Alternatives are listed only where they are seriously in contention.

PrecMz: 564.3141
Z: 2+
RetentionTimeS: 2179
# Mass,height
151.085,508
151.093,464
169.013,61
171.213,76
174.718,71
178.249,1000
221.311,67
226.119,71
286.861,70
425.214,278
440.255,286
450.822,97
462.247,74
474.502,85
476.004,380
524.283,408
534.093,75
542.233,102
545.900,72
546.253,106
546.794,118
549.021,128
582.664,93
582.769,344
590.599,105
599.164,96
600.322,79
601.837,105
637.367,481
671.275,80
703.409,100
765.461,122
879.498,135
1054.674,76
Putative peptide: TFNKLVSYR, 99%
Modified residues: none
Formula: C52H82N14O14
Precursor error: +0.1 ppm
Cleavages seen: 5 of 8
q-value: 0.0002
Protein: DNA (cytosine-5)-methyltransferase 3B (DNMT3B, Q9UBC3)
Species: Homo sapiens
Order not shown by the fragments: T1-F2, S7-R9
Marked peaks:
y3	425.214
y7++	440.255
y4	524.283
y5	637.367
b6	703.409
y6	765.461
y7	879.498

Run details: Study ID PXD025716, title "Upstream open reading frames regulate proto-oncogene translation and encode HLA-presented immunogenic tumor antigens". Taxon: Homo sapiens. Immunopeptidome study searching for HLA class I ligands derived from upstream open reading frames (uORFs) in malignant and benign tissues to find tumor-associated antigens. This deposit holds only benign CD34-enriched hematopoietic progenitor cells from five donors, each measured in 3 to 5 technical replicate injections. Recorded for this sample: material: CD34-enriched hematopoietic progenitor cells from mobilized blood; clinical group: benign (no hematological malignancy); extract: HLA class I peptides (W6/32 immunoaffinity); method: nano-LC-MS/MS, Orbitrap Fusion Lumos, CID, positive. The peptides were analyzed without enzymatic digestion. Fragmentation technique: CID.